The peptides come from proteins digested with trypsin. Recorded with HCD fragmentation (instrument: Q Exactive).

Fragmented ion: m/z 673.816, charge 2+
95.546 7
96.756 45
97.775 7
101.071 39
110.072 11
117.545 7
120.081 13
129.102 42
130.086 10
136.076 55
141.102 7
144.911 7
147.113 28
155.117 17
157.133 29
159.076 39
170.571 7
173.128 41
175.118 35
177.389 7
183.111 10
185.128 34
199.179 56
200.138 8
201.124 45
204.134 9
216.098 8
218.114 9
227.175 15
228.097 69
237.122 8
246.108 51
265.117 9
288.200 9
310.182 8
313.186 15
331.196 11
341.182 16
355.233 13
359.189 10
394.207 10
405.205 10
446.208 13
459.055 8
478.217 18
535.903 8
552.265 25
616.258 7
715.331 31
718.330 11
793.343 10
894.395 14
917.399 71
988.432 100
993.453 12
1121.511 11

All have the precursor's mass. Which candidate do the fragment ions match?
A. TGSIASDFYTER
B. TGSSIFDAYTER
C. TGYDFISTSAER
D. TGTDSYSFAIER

A.

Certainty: high, 99%
Marked peaks:
120.081 immonium F
136.076 immonium Y
157.133 int. IA-CO
159.076 b2
173.128 int. SI-CO
175.118 y1
183.111 int. SI-H2O
185.128 int. IA
201.124 int. SI
218.114 a3
228.097 b3-H2O
237.122 int. YT-CO
246.108 b3
265.117 int. YT
331.196 a4
341.182 b4-H2O
359.189 b4
405.205 y3
715.331 y5
917.399 y7
988.432 y8